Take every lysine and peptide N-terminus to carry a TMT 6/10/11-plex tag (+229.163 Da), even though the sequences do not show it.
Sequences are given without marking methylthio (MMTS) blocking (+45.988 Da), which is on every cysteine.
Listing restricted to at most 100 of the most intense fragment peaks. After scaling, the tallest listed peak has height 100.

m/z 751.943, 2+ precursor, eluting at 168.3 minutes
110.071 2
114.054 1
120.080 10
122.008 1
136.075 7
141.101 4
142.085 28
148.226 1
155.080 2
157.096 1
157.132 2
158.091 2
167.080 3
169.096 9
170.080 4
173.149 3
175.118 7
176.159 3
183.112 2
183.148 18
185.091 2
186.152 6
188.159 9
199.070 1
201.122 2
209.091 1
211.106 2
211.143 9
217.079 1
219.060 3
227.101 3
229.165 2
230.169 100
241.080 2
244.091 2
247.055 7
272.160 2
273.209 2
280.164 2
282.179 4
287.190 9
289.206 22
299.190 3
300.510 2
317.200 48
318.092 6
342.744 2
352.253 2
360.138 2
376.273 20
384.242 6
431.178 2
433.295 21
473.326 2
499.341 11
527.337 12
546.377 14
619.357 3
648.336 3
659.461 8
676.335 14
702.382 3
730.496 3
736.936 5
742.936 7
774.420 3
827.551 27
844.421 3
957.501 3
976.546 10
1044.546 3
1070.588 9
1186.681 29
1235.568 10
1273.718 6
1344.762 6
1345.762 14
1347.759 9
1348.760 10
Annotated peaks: 141.101 (PA-CO internal); 169.096 (PA internal); 183.148 (PI-CO internal); 211.143 (PI internal); 219.060 (CP-CO internal); 230.169 (cleaved tag); 247.055 (CP internal); 282.179 (PAL internal); 289.206 (a1+); 317.200 (b1+); 318.092 (CPA internal); 360.138 (PIC internal); 376.273 (y1+); 431.178 (ICPA internal); 433.295 (y2+); 499.341 (a3+); 527.337 (b3+); 546.377 (y3+); 648.336 (a4+); 659.461 (y4+); 676.335 (b4+); 730.496 (y5+); 742.936 (precursor-H2O++); 827.551 (y6+); 844.421 (b6+); 957.501 (b7+); 976.546 (y7+); 1070.588 (b8+); 1186.681 (y9+)
Candidate sequences: {"SPICPALLGK": "99%"}
Elemental formula: C62[13C]8H121N13[15N]2O16S2 | Monoisotopic mass: 1501.8766 Da | Matched intensity: 67% | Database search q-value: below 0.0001 | Source protein: NAD-dependent protein deacylase sirtuin-5, mitochondrial (Sirt5, Q68FX9) | Protein's organism: Rattus norvegicus | Neutral mass: 1501.871 Da | Stretches of unproven order: P2-I3

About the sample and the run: Species in the dataset: Mus musculus and Rattus norvegicus. Protease used: trypsin. Measurements were performed with Q Exactive HF as the instrument.